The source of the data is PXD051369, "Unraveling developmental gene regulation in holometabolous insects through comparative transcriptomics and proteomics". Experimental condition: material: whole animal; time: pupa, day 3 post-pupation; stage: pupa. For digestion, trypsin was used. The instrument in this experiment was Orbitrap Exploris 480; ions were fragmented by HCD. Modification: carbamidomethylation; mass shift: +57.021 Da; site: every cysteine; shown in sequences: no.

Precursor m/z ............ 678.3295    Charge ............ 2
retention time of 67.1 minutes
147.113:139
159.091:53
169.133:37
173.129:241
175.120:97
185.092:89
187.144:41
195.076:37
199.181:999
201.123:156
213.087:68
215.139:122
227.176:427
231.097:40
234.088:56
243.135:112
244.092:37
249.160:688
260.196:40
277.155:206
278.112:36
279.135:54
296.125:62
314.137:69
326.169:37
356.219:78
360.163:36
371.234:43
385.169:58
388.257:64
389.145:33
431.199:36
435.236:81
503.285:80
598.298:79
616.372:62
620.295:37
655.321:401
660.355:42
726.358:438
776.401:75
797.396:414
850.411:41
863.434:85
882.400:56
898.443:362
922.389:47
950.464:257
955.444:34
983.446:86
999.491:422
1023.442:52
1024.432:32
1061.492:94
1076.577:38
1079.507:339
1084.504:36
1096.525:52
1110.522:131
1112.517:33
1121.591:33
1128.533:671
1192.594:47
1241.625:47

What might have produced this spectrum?
* YLESSCLDQLK (high)

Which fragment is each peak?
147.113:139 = y1
159.091:53 = none
169.133:37 = none
173.129:241 = none
175.120:97 = none
185.092:89 = none
187.144:41 = none
195.076:37 = none
199.181:999 = none
201.123:156 = none
213.087:68 = none
215.139:122 = none
227.176:427 = none
231.097:40 = none
234.088:56 = none
243.135:112 = none
244.092:37 = none
249.160:688 = a2
260.196:40 = y2
277.155:206 = b2
278.112:36 = none
279.135:54 = none
296.125:62 = none
314.137:69 = none
326.169:37 = none
356.219:78 = none
360.163:36 = none
371.234:43 = y3-NH3
385.169:58 = none
388.257:64 = y3
389.145:33 = none
431.199:36 = none
435.236:81 = none
503.285:80 = y4
598.298:79 = none
616.372:62 = y5
620.295:37 = none
655.321:401 = none
660.355:42 = none
726.358:438 = none
776.401:75 = y6
797.396:414 = none
850.411:41 = none
863.434:85 = y7
882.400:56 = none
898.443:362 = none
922.389:47 = none
950.464:257 = y8
955.444:34 = none
983.446:86 = none
999.491:422 = none
1023.442:52 = none
1024.432:32 = none
1061.492:94 = y9-H2O
1076.577:38 = none
1079.507:339 = y9
1084.504:36 = none
1096.525:52 = none
1110.522:131 = none
1112.517:33 = none
1121.591:33 = none
1128.533:671 = none
1192.594:47 = y10
1241.625:47 = none
Probably mixed in: LIETTAAGYRYP/2 at m/z 677.85, with b2 227.18, y2 279.14, b3 356.22, y3 435.24, y4 598.30, y5 655.32, y6 726.36, y7 797.40, y8 898.44, y9 999.49, b10 1076.58, y10 1128.53, y11 1241.63